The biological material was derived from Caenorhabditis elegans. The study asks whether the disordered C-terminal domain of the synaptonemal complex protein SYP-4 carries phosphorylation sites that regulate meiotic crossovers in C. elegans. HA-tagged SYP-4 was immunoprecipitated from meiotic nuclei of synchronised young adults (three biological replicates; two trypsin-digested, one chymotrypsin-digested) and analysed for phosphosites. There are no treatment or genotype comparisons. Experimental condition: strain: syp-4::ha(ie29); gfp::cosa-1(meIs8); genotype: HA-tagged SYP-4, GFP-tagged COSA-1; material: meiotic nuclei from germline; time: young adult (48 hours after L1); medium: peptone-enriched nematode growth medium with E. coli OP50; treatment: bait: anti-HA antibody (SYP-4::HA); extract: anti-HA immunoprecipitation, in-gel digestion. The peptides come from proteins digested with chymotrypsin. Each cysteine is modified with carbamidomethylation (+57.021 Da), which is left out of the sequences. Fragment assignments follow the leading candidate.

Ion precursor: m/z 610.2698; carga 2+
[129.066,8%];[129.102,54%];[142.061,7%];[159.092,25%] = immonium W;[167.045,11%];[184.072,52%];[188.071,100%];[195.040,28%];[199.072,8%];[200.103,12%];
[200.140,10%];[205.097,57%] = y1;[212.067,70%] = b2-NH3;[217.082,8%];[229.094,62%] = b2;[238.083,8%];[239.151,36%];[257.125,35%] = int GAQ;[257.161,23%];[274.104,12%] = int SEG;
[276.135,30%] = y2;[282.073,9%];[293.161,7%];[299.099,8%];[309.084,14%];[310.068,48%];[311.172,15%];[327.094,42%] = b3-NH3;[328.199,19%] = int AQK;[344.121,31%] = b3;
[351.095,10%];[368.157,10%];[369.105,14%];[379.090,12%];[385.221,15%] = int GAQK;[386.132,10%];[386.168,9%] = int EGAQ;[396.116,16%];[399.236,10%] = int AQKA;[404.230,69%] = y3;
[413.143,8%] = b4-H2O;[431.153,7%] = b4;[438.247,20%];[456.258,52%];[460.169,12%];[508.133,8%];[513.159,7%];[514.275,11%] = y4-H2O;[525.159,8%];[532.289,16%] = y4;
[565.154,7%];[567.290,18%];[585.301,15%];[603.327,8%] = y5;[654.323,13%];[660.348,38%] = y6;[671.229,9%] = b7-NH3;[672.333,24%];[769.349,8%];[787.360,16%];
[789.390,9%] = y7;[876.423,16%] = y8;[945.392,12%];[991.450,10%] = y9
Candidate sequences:
1. NNDSEGAQKAW 99%
Modified residues: none
Molecular formula: C50H74N16O20
Mass error: -1.2 ppm
Backbone bonds with an ion: 9 of 10
Organism: Caenorhabditis elegans
Stretches of unproven order: none